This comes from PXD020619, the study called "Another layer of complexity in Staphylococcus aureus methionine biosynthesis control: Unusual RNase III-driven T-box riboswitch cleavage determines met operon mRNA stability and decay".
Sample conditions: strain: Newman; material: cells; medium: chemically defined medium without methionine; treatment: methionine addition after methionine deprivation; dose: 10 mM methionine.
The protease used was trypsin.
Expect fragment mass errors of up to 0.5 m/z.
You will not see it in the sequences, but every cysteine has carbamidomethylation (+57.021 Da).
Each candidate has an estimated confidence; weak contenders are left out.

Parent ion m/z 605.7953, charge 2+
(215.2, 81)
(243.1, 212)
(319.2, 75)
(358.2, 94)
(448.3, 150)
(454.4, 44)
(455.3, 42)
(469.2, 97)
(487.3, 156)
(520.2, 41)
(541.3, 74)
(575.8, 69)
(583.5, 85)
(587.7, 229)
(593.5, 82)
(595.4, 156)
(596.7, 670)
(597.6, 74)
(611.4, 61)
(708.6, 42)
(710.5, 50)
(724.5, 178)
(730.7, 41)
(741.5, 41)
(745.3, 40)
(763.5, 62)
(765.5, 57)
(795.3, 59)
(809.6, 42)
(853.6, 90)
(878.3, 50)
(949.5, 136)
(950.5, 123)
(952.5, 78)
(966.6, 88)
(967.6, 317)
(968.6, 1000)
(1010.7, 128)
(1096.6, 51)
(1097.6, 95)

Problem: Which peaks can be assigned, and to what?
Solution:
319.2	y3+
448.3	y4+
611.4	y5+
724.5	y6+
853.6	y7+
968.6	y8+
1097.6	y9+
243.1	b2+
358.2	b3+
487.3	b4+
763.5	b6+
469.2	b4-H2O+
745.3	b6-H2O+
215.2	a2+
596.7	precursor-H2O++

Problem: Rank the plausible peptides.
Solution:
* IEDELYETAK	0.99

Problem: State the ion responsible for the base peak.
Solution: m/z 968.6 represents y8+, namely the last 8 residues (DELYETAK), charge 1+.

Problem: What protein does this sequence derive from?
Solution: Enolase (eno, U5U523), residues 413 to 422.

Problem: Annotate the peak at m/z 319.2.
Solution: m/z 319.2 corresponds to y3+, i.e. the last 3 residues (TAK), charge 1+.

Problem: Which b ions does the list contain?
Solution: b2, b3, b4 and b6.